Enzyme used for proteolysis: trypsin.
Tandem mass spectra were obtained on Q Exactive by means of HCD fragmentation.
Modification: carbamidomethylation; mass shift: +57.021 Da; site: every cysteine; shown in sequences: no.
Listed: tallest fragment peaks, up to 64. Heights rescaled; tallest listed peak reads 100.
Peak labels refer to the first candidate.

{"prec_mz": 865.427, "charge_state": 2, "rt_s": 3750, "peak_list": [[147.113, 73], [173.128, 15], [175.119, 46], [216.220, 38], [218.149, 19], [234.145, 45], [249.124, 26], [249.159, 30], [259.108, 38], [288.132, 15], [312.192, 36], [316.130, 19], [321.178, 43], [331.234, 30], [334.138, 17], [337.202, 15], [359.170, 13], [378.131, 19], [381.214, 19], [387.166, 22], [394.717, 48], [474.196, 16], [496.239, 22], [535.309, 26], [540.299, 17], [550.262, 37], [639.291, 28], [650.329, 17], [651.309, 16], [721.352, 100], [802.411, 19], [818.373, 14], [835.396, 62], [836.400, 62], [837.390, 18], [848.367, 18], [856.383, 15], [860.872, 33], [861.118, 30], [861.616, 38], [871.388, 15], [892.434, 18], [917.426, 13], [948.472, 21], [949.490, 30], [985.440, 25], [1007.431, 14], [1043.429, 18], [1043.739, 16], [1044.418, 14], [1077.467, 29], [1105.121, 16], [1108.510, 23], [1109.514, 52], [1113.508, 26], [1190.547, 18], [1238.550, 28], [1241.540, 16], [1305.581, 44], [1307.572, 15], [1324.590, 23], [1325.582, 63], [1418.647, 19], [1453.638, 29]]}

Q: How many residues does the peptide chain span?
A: It has 16 residues.

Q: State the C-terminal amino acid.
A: Lysine, i.e. K.

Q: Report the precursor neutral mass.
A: 1728.839 Da; that is (m/z − 1.00728) times 2.

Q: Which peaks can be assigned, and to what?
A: 147.113: y1 | 1305.581: y12 | 312.192: b3 | 1077.467: y10 | 1113.508: b10 | 802.411: y8 | 1418.647: y13 | 218.149: y2 | 1190.547: y11 | 540.299: b5 | 917.426: y9

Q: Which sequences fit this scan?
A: TPLIDLCDGQAEQAAK (0.99)
Likely also present: DDFLQQNGYTPYDR [z=2] - 175.119: y1 | 378.131: b3 | 550.262: y4 | 651.309: y5 | 985.440: y8